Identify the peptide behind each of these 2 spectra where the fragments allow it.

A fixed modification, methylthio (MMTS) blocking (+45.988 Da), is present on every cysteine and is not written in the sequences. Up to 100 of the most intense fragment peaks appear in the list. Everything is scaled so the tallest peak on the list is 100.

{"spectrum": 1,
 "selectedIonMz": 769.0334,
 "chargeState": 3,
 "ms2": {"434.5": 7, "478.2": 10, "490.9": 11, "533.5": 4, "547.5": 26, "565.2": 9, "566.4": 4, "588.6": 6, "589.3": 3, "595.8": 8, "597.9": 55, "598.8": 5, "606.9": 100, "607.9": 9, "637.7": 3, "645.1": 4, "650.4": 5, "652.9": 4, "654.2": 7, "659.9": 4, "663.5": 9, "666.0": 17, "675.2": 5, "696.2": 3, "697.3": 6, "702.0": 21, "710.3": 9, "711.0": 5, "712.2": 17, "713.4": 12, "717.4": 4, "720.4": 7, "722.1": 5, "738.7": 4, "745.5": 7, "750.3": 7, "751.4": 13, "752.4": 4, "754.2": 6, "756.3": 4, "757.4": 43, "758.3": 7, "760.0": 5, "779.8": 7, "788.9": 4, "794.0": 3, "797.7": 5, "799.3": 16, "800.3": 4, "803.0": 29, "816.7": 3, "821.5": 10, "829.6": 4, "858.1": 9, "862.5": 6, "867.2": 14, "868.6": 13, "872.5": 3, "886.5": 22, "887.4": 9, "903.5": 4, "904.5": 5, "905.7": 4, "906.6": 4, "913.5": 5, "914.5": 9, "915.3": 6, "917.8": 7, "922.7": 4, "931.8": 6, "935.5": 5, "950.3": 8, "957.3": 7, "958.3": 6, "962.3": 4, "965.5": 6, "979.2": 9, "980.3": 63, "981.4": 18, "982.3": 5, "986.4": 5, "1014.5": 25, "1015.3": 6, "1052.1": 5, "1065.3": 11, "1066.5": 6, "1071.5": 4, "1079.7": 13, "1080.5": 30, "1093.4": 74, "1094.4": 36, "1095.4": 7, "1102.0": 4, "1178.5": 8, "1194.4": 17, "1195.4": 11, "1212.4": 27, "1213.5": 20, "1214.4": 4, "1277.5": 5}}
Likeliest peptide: LAMQEFM[+15.9949]ILPTGASSFSEAMK, 0.70; or LAM[+15.9949]QEFMILPTGASSFSEAMK, 0.30
Too few site-determining ions to place the modification firmly.
Protein: Enolase (BEMITA_LOCUS13484, A0A7S5HG60)
Marked peaks for the leading candidate:
ion	m/z
y(4)	478.2
y(5)	565.2
y(6)	712.2
y(7)	799.3
y(8)	886.5
y(9)	957.3
y(12)	1212.4
y(12) 2+	606.9
y(13) 2+	663.5
b(7)	867.2
b(8)	980.3
b(9)	1093.4
b(13) 2+	710.3
b(17) 2+	914.5
b(18) 2+	979.2
y(12)-H2O 2+	597.9
b(8)-H2O	962.3
y(10) or b(19) 2+	1014.5
y(5) isotope	566.4
y(7) isotope	800.3
y(8) isotope	887.4
b(8) isotope	981.4
b(9) isotope	1094.4
y(12) isotope	1213.5

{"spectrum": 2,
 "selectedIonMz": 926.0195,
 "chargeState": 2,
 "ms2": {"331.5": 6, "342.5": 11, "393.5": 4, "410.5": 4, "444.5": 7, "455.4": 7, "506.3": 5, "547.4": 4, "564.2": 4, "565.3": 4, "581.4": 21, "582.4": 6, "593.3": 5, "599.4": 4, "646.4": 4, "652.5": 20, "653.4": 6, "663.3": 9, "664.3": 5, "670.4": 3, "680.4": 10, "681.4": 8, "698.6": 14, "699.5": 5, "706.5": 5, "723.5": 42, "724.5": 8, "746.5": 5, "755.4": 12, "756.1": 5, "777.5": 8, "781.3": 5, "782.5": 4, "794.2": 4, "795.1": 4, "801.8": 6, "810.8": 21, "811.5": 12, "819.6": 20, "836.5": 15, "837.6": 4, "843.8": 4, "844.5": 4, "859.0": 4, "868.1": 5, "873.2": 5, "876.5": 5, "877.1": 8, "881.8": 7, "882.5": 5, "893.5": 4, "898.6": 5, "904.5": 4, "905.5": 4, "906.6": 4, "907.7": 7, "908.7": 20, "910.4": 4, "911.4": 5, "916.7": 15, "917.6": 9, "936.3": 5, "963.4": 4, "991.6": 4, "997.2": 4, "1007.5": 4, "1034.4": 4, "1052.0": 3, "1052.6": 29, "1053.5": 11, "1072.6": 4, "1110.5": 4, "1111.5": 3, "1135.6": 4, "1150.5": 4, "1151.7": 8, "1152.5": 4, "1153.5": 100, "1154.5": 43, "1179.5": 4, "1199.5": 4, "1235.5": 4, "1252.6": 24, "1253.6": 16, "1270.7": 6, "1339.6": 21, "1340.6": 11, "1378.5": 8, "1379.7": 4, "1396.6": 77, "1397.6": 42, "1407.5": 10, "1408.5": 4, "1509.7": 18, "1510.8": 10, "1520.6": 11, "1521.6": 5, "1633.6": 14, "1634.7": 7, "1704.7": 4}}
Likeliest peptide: VNQIGSVTESIAAHLLAK, 0.99
Elemental formula: C81H139N23O26; Calculated mass: 1850.0262 Da; Matched intensity: 64%; Cleavages seen: 16 of 17; Protein: Enolase (BEMITA_LOCUS13484, A0A7S5HG60)
Marked peaks:
ion	m/z
y(5)	581.4
y(6)	652.5
y(7)	723.5
y(8)	836.5
y(10)	1052.6
y(11)	1153.5
y(13)	1339.6
y(14)	1396.6
y(15)	1509.7
y(15) 2+	755.4
y(16) 2+	819.6
y(17) 2+	876.5
b(6)	599.4
b(12)	1199.5
b(13)	1270.7
b(14)	1407.5
b(15)	1520.6
b(16)	1633.6
b(17)	1704.7
y(5)-NH3	564.2
y(9)-H2O	905.5
y(11)-H2O	1135.6
y(12)-NH3	1235.5
b(7)-H2O	680.4
b(8)-H2O	781.3
b(9)-H2O	910.4
b(9)-NH3	911.4
b(11)-H2O	1110.5
y(12) or b(13)-H2O	1252.6
y(5) isotope	582.4
y(6) isotope	653.4
y(7) isotope	724.5
y(8) isotope	837.6
y(10) isotope	1053.5
y(11) isotope	1154.5
y(13) isotope	1340.6
y(14) isotope	1397.6
b(14) isotope	1408.5
y(15) isotope	1510.8
b(15) isotope	1521.6
b(16) isotope	1634.7

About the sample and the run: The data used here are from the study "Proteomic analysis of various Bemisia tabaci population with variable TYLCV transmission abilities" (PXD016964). The sample comes from Bemisia tabaci. Sample conditions: material: whole adult insects; medium: cotton seedlings. The proteins underwent trypsin digestion. Run on LTQ Orbitrap Velos. Fragment masses are of low resolution, good to about 0.5 m/z.